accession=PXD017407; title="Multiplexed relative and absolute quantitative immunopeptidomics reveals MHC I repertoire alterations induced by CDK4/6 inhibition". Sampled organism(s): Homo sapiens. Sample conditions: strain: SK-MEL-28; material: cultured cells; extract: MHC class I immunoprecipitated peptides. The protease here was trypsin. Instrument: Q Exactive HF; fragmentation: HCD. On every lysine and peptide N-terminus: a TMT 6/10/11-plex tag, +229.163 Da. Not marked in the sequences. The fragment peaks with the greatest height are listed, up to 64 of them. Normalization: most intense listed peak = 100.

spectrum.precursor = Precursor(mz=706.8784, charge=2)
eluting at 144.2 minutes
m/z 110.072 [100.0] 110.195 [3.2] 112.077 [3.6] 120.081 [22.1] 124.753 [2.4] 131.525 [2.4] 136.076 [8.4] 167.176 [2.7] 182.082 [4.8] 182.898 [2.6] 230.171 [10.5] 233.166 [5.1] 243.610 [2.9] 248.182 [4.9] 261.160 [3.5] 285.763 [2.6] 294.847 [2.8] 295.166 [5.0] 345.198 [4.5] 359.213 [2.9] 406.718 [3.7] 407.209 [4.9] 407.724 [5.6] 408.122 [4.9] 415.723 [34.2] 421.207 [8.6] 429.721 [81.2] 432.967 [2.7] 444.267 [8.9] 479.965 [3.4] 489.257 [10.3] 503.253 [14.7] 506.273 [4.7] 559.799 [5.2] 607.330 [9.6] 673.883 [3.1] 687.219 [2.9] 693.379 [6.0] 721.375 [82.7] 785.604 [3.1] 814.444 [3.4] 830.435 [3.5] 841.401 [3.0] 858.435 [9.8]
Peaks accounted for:
- y1 +Y, 182.082
- y2 +L, 295.166
- b1 +D, 345.198
- b2 +V, 444.267
- b3 +Y, 607.330
- b4 +N, 721.375
- b5 +H, 858.435
- b5^2+, 429.721
- b6^2+ +F, 503.253
- b7^2+ +L, 559.799
- b5-NH3, 841.401
- b5-NH3^2+, 421.207
- a4, 693.379
- a5, 830.435
- internal-FL-CO, 233.166
- internal-FL, 261.160
- imm. H, 110.072
- imm. F, 120.081
- imm. Y, 136.076
- tag ion, 230.171
Peptide call: DVYNHFLLY (0.99)
Modified residues: only the fixed ones
Formula: C66[13C]4H98N13[15N]O17
Precursor error: +5.9 ppm
Bonds covered: 8 of 8
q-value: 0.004
From protein: Transcription elongation factor SPT6 (SUPT6H, Q7KZ85)
Residues: 462-470
Species: Homo sapiens
Observed mass: 1411.742 Da
Specificity: one end was not made by the enzyme